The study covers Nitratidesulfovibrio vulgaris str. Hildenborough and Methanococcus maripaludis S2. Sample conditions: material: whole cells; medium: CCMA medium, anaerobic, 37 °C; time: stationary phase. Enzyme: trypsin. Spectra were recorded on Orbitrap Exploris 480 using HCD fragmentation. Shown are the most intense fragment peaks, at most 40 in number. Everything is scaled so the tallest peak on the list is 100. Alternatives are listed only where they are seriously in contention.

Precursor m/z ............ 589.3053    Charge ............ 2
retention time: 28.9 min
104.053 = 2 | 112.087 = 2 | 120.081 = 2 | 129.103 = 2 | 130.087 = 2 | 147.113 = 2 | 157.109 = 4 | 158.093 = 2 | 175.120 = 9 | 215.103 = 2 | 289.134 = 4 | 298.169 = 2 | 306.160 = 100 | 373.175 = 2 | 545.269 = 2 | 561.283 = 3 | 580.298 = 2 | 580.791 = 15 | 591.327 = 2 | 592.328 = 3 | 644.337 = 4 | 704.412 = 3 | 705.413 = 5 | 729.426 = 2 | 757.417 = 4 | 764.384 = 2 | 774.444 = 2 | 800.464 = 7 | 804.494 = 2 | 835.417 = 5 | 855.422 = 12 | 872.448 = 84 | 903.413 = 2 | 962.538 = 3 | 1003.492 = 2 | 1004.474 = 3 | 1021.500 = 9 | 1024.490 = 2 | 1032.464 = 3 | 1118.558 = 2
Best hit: RWAMVIDMR
Chance of being right: 0.99
Theoretical neutral mass: 1176.5896 Da; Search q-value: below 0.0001; Observed mass: 1176.596 Da; Order not fixed by the main ion series: none
Peak labels:
m/z 175.12: y1
m/z 306.16: y2
m/z 764.38: y6
m/z 835.42: y7
m/z 1021.50: y8
m/z 545.27: b4
m/z 644.34: b5
m/z 757.42: b6
m/z 872.45: b7
m/z 1003.49: b8
m/z 157.11: y1-H2O
m/z 158.09: y1-NH3
m/z 289.13: y2-NH3
m/z 1004.47: y8-NH3
m/z 855.42: b7-NH3
m/z 729.43: a6
m/z 580.30: prec-H2O²⁺
m/z 580.79: prec-NH3²⁺
m/z 104.05: Imm-M
m/z 112.09: Imm-R-NH3